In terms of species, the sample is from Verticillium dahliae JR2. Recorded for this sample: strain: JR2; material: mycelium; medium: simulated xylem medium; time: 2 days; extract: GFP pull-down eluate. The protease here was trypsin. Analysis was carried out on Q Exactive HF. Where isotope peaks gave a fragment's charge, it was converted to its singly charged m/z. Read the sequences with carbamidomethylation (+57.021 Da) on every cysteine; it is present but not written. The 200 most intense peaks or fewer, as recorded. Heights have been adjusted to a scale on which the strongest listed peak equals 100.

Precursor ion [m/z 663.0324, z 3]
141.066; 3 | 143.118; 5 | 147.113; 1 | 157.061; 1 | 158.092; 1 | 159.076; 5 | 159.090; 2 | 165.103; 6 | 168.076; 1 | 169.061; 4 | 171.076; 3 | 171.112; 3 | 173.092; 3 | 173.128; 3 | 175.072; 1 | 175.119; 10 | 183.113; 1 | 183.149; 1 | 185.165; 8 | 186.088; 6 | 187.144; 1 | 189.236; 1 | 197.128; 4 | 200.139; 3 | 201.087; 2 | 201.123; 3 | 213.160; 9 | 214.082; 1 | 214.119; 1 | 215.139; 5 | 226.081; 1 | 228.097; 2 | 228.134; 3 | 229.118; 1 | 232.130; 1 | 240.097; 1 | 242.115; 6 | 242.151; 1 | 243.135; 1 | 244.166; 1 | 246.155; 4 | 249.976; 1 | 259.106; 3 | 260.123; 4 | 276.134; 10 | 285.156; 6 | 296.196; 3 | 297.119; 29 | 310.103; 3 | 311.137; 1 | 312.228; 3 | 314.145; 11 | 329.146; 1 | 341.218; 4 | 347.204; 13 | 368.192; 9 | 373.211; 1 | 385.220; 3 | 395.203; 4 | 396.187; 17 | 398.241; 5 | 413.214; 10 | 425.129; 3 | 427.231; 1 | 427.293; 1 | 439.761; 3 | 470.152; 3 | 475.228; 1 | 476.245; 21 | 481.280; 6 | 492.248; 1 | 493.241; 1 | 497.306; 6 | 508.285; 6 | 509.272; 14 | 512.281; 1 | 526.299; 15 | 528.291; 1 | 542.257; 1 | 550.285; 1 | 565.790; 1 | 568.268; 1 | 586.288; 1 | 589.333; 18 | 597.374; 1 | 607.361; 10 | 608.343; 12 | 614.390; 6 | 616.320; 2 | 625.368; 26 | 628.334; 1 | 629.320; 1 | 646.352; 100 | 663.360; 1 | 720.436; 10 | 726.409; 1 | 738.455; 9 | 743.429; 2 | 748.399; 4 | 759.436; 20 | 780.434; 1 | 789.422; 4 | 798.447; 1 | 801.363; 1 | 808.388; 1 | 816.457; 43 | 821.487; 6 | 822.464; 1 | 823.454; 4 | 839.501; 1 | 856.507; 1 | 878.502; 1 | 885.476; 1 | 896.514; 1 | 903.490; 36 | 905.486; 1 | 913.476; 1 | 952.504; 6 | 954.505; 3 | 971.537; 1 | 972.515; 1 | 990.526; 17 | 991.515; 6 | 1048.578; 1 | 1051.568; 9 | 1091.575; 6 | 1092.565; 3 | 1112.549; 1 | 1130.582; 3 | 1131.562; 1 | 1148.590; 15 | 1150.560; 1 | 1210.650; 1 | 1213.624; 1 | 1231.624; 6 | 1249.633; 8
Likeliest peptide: QGQVIVITGTSSGIGIETAR
Chance of being right: 99%
PTMs: none
Molecular formula: C84H147N25O30
Error: +0.4 ppm
Intensity explained: 80%
Backbone bonds with an ion: 18 of 19
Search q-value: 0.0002
Observed mass: 1986.075 Da
Order not shown by the fragments: Q1-G2
Fragment annotation:
y6 646.35
y8 816.46
y9 903.49
b3-NH3 297.12
b6 625.37
y4 476.25
y7 759.44
y5 589.33
b4-NH3 396.19
y10 990.53
y12 1148.59
b5 526.30
b5-NH3 509.27
y3 347.20
b6-NH3 608.34
b3 314.15
y1 175.12
b7-H2O 720.44
b6-H2O 607.36
b4 413.21
VI internal 213.16
b7 738.46
y13 1249.63
VI-CO internal 185.17
b8-H2O 821.49
y13-H2O 1231.62
TGT-H2O internal 242.12
b2 186.09
y11 1091.58
y3-H2O++ 165.10
GQV internal 285.16
b5-H2O 508.29
GI-CO internal 143.12
TG internal 159.08
IT internal 215.14
GQVI internal 398.24
b4-H2O 395.20
y2 246.16
b2-NH3 169.06
TGT internal 260.12
IT-H2O internal 197.13
QVI internal 341.22
QV internal 228.13
QV-CO internal 200.14
y12-H2O 1130.58
GI internal 171.11
a4 385.22
VIV internal 312.23
TA internal 173.09
TG-H2O internal 141.07
y13-H2O++ 616.32
y10-H2O 972.52
b2-H2O 168.08
IVIT internal 427.29
SS-H2O internal 157.06
y9-H2O 885.48
a2 158.09
b8 839.50
b9 896.51
y12-NH3 1131.56
ITGT internal 373.21
y12-H2O++ 565.79
b9-H2O 878.50
b8-NH3 822.46
IT-CO internal 187.14
y6-H2O 628.33
y8-H2O 798.45
a6 597.37
SS internal 175.07
b13-H2O 1210.65
IE internal 243.14
y6-NH3 629.32